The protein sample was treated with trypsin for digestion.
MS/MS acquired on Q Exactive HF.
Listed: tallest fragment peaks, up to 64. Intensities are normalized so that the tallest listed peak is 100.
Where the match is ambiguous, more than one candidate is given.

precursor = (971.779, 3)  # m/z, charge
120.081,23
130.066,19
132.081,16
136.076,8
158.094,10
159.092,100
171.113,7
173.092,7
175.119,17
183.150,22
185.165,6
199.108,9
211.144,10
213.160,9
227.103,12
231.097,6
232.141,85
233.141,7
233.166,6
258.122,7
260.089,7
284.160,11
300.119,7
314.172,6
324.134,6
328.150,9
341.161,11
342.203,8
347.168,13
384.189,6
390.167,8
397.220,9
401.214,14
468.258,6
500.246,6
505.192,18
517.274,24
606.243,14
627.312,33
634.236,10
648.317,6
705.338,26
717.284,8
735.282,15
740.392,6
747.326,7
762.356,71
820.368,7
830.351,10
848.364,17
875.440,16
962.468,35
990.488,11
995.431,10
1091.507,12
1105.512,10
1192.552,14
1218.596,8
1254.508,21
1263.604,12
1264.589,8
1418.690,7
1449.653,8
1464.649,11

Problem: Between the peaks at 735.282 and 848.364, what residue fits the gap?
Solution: The difference is 113.082, which corresponds to leucine or isoleucine (L/I), residue mass 113.084.

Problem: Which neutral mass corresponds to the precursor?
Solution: By the relation M = (m/z − 1.00728) × 3, M is 2912.315 Da.

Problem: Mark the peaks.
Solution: 175.12 (y1 +R), 232.14 (y2 +G), 347.17 (y3 +D), 517.27 (y5 +GL), 648.32 (y6 +M), 705.34 (y7 +G), 762.36 (y8 +G), 875.44 (y9 +L), 962.47 (y10 +S), 1091.51 (y11 +E), 1192.55 (y12 +T), 1263.60 (y13 +A), 1449.65 (y14 +W), 199.11 (b2 +TP), 328.15 (b3 +E), 606.24 (b5 +YD), 735.28 (b6 +E), 848.36 (b7 +L), 995.43 (b8 +F), 1254.51 (b11 +SGD), 1464.65 (b13 +PI), 158.09 (y1-NH3), 500.25 (y5-NH3), 717.28 (b6-H2O), 830.35 (b7-H2O), 171.11 (a2), 820.37 (a7), 173.09 (int AT), 183.15 (int PI-CO), 211.14 (int PI), 227.10 (int PE), 231.10 (int TE), 258.12 (int WA), 260.09 (int SGD), 390.17 (int PEY), 397.22 (int PIW), 468.26 (int PIWA), 505.19 (int PEYD), 634.24 (int PEYDE), 120.08 (imm. F), 136.08 (imm. Y), 159.09 (imm. W)

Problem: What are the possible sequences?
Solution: TPEYDELFSGDPIWATESLGGMGLDGR, probability 99%
Another precursor seems to contribute: IVELAEALDSYIPEPER [z=2] - 213.16 (b2), 342.20 (b3), 401.21 (y3), 627.31 (y5), 740.39 (y6), 990.49 (y8), 1105.51 (y9), 1218.60 (y10)